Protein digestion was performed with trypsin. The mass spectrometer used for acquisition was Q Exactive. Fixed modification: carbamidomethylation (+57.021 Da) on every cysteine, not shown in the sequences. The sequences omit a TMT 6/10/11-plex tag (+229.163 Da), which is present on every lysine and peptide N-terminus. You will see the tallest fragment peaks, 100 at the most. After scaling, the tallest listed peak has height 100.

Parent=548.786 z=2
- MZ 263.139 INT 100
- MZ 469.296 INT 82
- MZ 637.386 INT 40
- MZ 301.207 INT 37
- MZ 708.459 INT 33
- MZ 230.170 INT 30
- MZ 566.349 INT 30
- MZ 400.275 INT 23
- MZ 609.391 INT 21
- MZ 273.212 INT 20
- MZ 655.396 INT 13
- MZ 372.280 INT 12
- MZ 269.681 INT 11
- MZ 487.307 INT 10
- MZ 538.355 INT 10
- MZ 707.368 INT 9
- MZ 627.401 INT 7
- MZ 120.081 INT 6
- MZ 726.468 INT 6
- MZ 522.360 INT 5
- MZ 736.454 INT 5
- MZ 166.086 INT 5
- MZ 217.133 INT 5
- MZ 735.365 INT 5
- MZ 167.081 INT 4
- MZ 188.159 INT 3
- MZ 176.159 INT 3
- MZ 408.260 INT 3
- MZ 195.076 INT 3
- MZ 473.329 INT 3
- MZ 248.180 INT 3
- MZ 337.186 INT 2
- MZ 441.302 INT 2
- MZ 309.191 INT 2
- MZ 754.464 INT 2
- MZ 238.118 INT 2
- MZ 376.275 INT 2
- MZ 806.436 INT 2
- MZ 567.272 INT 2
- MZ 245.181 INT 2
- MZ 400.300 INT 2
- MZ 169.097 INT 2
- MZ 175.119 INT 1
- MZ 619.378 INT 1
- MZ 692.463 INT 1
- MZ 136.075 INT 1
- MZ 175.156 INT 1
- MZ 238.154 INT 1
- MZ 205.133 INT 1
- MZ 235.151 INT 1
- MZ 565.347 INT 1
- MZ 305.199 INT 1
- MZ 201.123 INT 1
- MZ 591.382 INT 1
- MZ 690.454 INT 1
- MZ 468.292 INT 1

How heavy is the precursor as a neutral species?
1095.557 Da, from (m/z − 1.00728) × 2.

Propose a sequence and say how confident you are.
AVS(ph)PAVPF
Assignment confidence: firm, 99%

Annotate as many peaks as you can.
166.086 → y1
263.139 → y2
301.207 → b1
400.275 → b2
567.272 → b3
735.365 → b5
469.296 → b3-H3PO4
566.349 → b4-H3PO4
637.386 → b5-H3PO4
736.454 → b6-H3PO4
273.212 → a1
372.280 → a2
707.368 → a5
169.097 → int(PA)
120.081 → immonium F
230.170 → cleaved tag